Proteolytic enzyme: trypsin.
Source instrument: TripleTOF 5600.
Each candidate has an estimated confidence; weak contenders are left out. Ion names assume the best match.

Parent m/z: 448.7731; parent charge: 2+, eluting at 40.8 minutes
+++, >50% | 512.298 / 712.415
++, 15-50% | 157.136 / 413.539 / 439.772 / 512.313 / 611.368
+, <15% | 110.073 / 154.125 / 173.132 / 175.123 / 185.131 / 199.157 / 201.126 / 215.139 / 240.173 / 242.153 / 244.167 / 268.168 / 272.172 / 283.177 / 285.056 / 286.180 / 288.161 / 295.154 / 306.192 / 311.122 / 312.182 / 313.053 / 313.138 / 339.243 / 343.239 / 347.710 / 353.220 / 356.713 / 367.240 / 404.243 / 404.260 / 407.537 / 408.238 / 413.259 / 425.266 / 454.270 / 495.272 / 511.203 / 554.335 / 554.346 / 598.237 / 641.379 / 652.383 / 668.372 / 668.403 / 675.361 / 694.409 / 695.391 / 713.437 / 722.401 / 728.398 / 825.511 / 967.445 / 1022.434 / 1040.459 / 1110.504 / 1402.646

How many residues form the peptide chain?
8 amino acid residues.

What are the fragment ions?
110.073 imm(H), 157.136 a2+, 173.132 internal TV-CO, 175.123 y1+, 185.131 b2+, 201.126 internal TV, 268.168 b3-H2O+, 286.180 b3+, 288.161 internal TVS, 295.154 y2-NH3+, 306.192 y5++, 312.182 y2+, 347.710 y6-H2O++, 356.713 y6++, 367.240 b4-H2O+, 404.243 y7-H2O++, 408.238 y3-NH3+, 413.259 y7++, 425.266 y3+, 439.772 precursor-H2O++, 454.270 b5-H2O+, 495.272 y4-NH3+, 512.298 y4+, 611.368 y5+, 694.409 y6-H2O+, 695.391 y6-NH3+, 712.415 y6+, 825.511 y7+

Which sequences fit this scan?
ALTVSLHR - 99%

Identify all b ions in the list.
b2 and b3.